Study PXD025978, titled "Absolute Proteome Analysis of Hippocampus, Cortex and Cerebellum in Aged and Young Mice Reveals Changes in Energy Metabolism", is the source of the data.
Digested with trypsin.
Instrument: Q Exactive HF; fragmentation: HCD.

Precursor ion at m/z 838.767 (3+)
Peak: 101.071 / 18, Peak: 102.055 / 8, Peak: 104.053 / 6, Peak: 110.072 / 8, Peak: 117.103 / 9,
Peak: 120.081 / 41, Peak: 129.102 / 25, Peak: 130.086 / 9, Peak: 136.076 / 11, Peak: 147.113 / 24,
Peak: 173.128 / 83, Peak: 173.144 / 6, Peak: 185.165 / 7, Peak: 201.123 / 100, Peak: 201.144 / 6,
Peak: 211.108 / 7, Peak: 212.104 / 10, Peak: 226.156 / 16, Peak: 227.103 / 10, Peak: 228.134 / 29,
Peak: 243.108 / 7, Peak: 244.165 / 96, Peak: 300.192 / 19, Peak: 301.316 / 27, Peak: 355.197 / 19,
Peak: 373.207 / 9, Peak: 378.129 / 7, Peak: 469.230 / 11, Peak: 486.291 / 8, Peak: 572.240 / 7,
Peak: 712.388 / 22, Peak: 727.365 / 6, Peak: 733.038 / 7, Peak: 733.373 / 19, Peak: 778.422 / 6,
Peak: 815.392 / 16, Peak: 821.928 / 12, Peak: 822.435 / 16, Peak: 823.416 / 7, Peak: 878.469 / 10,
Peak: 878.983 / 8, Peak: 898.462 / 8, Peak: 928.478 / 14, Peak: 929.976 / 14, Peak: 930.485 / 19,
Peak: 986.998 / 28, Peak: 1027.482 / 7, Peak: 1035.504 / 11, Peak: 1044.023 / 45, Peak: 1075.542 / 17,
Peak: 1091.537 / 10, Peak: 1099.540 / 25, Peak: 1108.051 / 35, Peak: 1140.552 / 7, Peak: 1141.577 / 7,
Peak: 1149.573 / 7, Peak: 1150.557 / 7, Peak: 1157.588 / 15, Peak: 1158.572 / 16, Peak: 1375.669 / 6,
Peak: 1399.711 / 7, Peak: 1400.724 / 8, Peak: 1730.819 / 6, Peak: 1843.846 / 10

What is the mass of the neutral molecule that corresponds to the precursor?
2513.279 Da [(m/z − 1.00728) × 3].

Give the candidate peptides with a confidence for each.
1) SLVQNNCLSRPNIFLCPEIEPK (99%)

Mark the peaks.
imm(Q) (101.071) | imm(E) (102.055) | imm(F) (120.081) | y1-H2O (129.102) | y1-NH3 (130.086) | y1 (147.113) | a2 (173.128) | b2 (201.123) | int. PN (212.104) | y2-H2O (226.156) | int. PE (227.103) | int. VQ (228.134) | int. QN (243.108) | y2 (244.165) | b3 (300.192) | y3-H2O (355.197) | y3 (373.207) | int. PEIE (469.230) | y4 (486.291) | y6 (712.388) | y13++ (778.422) | y7 (815.392) | y14++ (821.928) | y14++ iso1 (822.435) | y15++ (878.469) | y8 (928.478) | y16++ (929.976) | y16++ iso1 (930.485) | y17++ (986.998) | y18-NH3++ (1035.504) | y18++ (1044.023) | y9 (1075.542) | y19-NH3++ (1099.540) | y19++ (1108.051) | y20++ (1157.588) | y12 (1399.711) | y12 iso1 (1400.724)

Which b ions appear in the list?
b2 and b3.

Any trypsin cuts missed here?
No missed sites.